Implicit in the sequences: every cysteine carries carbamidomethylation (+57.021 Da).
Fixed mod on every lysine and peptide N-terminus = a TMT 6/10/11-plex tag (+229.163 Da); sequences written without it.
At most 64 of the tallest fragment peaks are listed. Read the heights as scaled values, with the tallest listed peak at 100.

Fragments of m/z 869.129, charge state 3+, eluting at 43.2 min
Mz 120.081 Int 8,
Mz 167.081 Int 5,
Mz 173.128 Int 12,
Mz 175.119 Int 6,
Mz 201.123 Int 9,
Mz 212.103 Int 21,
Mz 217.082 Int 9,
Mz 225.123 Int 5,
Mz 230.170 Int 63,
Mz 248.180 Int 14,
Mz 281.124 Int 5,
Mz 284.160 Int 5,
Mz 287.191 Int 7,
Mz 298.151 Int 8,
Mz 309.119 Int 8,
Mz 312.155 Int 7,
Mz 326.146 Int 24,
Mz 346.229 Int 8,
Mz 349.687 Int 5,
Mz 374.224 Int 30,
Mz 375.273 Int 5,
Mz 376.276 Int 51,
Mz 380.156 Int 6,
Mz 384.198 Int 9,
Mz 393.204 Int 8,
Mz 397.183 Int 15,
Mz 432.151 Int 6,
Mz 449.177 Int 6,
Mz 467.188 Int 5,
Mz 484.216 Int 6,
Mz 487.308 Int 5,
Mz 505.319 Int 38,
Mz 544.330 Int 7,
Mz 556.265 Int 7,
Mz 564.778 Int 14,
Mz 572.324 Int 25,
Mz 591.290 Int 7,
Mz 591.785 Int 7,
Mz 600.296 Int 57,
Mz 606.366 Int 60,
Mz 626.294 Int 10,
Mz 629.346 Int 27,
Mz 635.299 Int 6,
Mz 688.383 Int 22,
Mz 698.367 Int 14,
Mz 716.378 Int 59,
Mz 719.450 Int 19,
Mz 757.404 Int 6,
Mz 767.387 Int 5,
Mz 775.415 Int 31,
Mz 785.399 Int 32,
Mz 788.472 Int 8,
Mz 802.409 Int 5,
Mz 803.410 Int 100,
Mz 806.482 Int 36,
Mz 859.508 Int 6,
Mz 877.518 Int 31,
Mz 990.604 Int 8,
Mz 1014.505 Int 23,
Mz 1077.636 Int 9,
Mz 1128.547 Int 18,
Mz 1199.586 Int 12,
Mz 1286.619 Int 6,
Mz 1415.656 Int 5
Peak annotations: 376.276 [y1 +K], 505.319 [y2 +E], 606.366 [y3 +T], 719.450 [y4 +L], 806.482 [y5 +S], 877.518 [y6 +A], 990.604 [y7 +L], 1077.636 [y8 +S], 287.191 [b1 +G], 374.224 [b2 +S], 572.324 [b4 +PT], 629.346 [b5 +G], 716.378 [b6 +S], 803.410 [b7 +S], 1014.505 [b9 +PN], 1128.547 [b10 +N], 1199.586 [b11 +A], 1286.619 [b12 +S], 1415.656 [b13 +E], 487.308 [y2-H2O], 788.472 [y5-H2O], 859.508 [y6-H2O], 698.367 [b6-H2O], 785.399 [b7-H2O], 346.229 [a2], 544.330 [a4], 688.383 [a6], 775.415 [a7], 173.128 [internal-LS-CO], 201.123 [internal-LS], 212.103 [internal-PN], 217.082 [internal-SE], 326.146 [internal-PNN], 397.183 [internal-PNNA], 484.216 [internal-PNNAS], 230.170 [intact tag]
Call: GSPTGSSPNNASELSLASLTEK
Estimated confidence: 0.99
Mods: only the fixed ones; Bond coverage: 19 of 21; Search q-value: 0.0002; Source protein: Sperm antigen with calponin homology and coiled-coil domains 1 (Specc1, A0A0G2K5D7); Position in protein: 354-375; Protein's organism: Rattus norvegicus; Residues whose order the peaks leave open: P3-T4, P8-N9

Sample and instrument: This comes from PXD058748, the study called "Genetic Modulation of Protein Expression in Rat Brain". The analysed material came from Rattus norvegicus. Experimental condition: material: whole brain. Protein digestion was performed with trypsin. Acquisition: HCD on Orbitrap Fusion.